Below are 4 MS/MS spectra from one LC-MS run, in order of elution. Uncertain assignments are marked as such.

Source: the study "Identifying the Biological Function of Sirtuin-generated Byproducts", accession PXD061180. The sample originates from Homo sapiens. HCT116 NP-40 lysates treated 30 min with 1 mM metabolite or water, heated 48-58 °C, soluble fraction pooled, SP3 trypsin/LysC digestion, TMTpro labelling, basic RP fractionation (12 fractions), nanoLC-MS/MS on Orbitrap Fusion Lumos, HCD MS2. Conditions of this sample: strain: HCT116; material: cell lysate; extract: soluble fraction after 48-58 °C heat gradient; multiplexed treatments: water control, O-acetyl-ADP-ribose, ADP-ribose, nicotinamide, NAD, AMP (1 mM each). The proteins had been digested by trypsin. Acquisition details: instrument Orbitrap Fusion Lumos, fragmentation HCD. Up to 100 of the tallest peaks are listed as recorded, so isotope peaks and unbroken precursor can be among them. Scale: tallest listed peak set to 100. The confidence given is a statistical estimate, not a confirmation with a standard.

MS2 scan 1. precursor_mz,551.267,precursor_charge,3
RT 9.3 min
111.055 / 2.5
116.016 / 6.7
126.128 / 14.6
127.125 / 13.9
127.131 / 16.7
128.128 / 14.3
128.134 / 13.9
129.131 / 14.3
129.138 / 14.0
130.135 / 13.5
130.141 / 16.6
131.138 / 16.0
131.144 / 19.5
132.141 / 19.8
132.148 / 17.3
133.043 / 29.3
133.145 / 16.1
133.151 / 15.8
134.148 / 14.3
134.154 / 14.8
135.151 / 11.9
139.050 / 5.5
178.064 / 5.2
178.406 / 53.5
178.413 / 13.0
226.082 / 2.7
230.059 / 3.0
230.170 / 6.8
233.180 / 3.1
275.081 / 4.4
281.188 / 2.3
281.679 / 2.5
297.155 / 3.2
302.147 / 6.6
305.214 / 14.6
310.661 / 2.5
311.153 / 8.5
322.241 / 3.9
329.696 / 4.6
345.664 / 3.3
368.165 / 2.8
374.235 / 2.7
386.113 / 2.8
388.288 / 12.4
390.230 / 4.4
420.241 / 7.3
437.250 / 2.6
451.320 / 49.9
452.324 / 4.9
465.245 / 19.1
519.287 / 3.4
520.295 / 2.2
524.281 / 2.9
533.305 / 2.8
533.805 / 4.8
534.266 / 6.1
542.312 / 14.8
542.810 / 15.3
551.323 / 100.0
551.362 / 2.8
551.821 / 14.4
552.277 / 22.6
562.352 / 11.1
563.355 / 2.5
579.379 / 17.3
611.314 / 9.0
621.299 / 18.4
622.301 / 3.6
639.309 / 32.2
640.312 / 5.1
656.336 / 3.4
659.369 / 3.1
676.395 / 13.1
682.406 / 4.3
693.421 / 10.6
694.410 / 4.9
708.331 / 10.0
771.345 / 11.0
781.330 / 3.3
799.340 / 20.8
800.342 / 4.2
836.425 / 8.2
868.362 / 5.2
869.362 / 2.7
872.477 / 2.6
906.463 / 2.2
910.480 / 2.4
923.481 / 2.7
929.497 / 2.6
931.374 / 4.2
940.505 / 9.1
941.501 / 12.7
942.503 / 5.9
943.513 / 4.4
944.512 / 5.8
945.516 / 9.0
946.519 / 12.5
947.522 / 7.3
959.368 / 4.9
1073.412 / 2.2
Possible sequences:
1. [TMTpro]-C[Carbamidomethyl]SSC[Carbamidomethyl]C[Carbamidomethyl]NQK[TMTpro] - firm
Modified residues: a TMTpro tag on the N-terminus, carbamidomethylation on C1, carbamidomethylation on C4, carbamidomethylation on C5 and a TMTpro tag on K8; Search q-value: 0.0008; From protein: Phosphatidylinositol-3,5-bisphosphate 3-phosphatase MTMR3 (MTMR3, Q13615); Residues: 1149-1156; Measured neutral mass: 1650.779 Da; Specificity: one end was not made by the enzyme
Fragment assignments: 451.320: y1 | 639.309: b3 | 133.043: imm C(cam) | 799.340: b4 | 132.141: reporter | 131.144: reporter | 465.245: b1 | 621.299: b3-H2O | 579.379: y2 | 132.148: reporter | 127.131: reporter | 130.141: reporter | 133.145: reporter | 131.138: reporter | 133.151: reporter | 134.154: reporter | 305.214: whole tag | 126.128: reporter | 134.148: reporter | 129.131: reporter | 128.128: reporter | 129.138: reporter | 128.134: reporter | 127.125: reporter | 130.135: reporter | 676.395: y3-NH3 | 135.151: reporter | 562.352: y2-NH3 | 771.345: a4 | 693.421: y3 | 611.314: a3 | 836.425: y4-NH3 | 534.266: b2-H2O | 640.312: b3 M+1 | 959.368: b5 | 452.324: y1 M+1 | 800.342: b4 M+1 | 931.374: a5 | 622.301: b3-H2O M+1 | 781.330: b4-H2O | 524.281: a2 | 437.250: a1 | 563.355: y2-NH3 M+1 | 281.679: y2-NH3++ | 1073.412: b6

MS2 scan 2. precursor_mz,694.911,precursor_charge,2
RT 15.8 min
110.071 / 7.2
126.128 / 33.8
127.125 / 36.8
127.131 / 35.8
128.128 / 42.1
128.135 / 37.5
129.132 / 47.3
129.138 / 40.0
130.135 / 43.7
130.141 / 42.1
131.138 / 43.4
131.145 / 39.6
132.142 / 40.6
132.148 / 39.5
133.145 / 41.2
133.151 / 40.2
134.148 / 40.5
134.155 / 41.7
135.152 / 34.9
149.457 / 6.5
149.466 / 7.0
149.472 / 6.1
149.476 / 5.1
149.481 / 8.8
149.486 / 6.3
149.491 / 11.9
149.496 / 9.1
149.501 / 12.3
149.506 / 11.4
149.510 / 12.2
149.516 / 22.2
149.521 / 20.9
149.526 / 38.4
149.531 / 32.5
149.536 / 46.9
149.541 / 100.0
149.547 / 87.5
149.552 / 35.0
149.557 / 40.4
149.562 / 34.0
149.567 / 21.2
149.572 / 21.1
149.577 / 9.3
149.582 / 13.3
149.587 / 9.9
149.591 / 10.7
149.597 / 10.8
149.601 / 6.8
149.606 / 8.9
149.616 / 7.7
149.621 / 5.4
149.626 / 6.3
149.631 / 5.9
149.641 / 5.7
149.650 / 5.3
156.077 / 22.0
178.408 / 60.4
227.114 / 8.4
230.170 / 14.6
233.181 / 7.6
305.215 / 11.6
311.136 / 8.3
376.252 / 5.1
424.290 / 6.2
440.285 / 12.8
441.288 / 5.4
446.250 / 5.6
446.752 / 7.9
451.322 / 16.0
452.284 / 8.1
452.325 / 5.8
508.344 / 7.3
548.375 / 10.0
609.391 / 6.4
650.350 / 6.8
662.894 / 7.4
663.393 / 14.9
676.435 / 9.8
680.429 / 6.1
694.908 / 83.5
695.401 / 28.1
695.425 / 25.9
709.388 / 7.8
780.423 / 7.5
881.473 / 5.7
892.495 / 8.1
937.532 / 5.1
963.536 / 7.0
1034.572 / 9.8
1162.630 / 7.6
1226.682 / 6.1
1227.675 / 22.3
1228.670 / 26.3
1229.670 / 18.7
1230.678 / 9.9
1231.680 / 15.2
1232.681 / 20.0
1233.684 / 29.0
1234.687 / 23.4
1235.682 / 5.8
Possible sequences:
1. [TMTpro]-FQEATGK[TMTpro] - fair
Measured neutral mass: 1387.807 Da
Fragment assignments: 694.908: precursor++ | 129.132: reporter | 130.135: reporter | 131.138: reporter | 130.141: reporter | 128.128: reporter | 134.155: reporter | 133.145: reporter | 132.142: reporter | 134.148: reporter | 133.151: reporter | 129.138: reporter | 131.145: reporter | 132.148: reporter | 128.135: reporter | 127.125: reporter | 127.131: reporter | 135.152: reporter | 126.128: reporter | 451.322: y1 | 305.215: whole tag | 452.284: b1 | 709.388: b3 | 780.423: b4 | 508.344: y2 | 609.391: y3 | 424.290: a1 | 680.429: y4 | 452.325: y1 M+1 | 881.473: b5 | 937.532: y6

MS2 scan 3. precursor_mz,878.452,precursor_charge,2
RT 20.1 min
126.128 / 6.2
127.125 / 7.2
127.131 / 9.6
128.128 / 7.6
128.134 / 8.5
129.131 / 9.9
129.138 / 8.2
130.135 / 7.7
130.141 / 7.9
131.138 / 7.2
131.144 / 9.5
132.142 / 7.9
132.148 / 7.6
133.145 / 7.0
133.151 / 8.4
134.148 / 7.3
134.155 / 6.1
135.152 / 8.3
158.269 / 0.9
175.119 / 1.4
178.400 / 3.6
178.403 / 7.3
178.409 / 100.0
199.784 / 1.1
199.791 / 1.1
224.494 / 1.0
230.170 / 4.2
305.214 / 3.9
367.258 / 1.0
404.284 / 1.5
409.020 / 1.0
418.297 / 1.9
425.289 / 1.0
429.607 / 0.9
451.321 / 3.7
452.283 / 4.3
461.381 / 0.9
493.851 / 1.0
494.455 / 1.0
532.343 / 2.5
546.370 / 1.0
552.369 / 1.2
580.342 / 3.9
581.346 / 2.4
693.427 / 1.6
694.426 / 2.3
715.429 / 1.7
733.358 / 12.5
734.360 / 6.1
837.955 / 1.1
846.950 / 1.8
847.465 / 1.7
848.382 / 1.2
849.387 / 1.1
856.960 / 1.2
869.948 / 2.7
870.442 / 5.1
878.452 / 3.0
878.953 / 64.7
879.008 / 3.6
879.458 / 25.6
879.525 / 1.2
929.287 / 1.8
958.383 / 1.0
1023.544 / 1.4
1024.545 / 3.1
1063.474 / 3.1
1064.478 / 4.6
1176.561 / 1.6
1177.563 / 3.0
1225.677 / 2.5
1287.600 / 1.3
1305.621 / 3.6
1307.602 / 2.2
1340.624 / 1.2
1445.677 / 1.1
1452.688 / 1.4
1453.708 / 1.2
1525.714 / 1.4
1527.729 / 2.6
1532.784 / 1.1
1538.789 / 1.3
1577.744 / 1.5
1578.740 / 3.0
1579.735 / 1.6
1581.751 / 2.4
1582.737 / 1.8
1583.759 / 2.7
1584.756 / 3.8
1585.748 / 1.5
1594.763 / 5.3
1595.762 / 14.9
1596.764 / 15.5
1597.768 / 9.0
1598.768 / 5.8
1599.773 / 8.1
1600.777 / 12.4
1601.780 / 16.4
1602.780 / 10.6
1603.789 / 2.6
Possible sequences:
1. [TMTpro]-FQISQDSVGNSNR - good
Modified residues: a TMTpro tag on the N-terminus; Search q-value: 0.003; From protein: E3 ubiquitin-protein ligase RNF138 (RNF138, Q8WVD3); Residues: 121-133; Measured neutral mass: 1754.889 Da; Specificity: one end was not made by the enzyme
Fragment assignments: 733.358: y7 | 129.131: reporter | 127.131: reporter | 131.144: reporter | 128.134: reporter | 133.151: reporter | 135.152: reporter | 129.138: reporter | 130.141: reporter | 132.142: reporter | 130.135: reporter | 132.148: reporter | 128.128: reporter | 134.148: reporter | 131.138: reporter | 127.125: reporter | 133.145: reporter | 126.128: reporter | 134.155: reporter | 734.360: y7 M+1 | 452.283: b1 | 305.214: whole tag | 580.342: b2 | 1063.474: y10 | 878.452: precursor++ | 581.346: b2 M+1 | 1176.561: y11 | 693.427: b3 | 1023.544: b6 | 175.119: y1 | 1287.600: y12-NH3 | 848.382: y8 | 849.387: y8 M+1

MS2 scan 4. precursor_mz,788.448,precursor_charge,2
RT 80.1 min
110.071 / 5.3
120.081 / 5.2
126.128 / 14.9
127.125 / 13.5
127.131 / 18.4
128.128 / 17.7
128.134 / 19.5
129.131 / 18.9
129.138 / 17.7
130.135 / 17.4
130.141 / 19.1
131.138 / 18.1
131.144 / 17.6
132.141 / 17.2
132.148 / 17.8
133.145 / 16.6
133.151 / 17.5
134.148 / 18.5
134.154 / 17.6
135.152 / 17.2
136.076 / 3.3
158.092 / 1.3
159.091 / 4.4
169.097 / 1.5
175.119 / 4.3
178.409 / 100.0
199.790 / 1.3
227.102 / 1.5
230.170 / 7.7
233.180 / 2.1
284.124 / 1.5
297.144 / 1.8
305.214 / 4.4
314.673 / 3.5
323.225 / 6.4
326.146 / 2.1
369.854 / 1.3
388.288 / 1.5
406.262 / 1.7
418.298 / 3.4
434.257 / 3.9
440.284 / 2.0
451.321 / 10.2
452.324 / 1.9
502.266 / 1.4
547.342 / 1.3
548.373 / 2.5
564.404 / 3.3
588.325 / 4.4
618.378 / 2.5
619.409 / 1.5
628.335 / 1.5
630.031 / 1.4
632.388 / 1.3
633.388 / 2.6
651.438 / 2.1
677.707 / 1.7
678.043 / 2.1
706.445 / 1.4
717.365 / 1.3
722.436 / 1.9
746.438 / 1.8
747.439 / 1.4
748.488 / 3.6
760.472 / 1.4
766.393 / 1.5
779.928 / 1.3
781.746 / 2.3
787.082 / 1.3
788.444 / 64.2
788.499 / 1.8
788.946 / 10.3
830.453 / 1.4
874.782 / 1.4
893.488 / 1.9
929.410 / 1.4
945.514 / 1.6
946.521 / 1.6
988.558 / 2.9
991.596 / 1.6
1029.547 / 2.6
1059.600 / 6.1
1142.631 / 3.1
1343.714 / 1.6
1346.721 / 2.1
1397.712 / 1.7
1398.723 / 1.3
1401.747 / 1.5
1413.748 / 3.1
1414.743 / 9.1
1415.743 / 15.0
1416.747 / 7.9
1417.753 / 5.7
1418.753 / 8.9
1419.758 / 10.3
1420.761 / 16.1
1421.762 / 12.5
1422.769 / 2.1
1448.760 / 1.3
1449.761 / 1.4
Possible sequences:
1. [TMTpro]-ELAQLEAWVGR - good
Modified residues: a TMTpro tag on the N-terminus; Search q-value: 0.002; From protein: Rho guanine nucleotide exchange factor 1 (ARHGEF1, Q92888); Residues: 171-181; Measured neutral mass: 1574.881 Da; Specificity: one end was not made by the enzyme
Fragment assignments: 788.444: precursor++ | 128.134: reporter | 130.141: reporter | 129.131: reporter | 134.148: reporter | 127.131: reporter | 131.138: reporter | 132.148: reporter | 128.128: reporter | 129.138: reporter | 131.144: reporter | 134.154: reporter | 133.151: reporter | 130.135: reporter | 135.152: reporter | 132.141: reporter | 133.145: reporter | 126.128: reporter | 127.125: reporter | 788.946: precursor++ M+1 | 1059.600: b7 | 305.214: whole tag | 588.325: y5 | 159.091: imm W | 175.119: y1 | 434.257: b1 | 1142.631: y10 | 988.558: b6 | 1029.547: y9 | 618.378: b3 | 746.438: b4 | 406.262: a1 | 830.453: y7 | 747.439: b4 M+1 | 547.342: b2 | 158.092: y1-NH3 | 717.365: y6 | 779.928: precursor-NH3++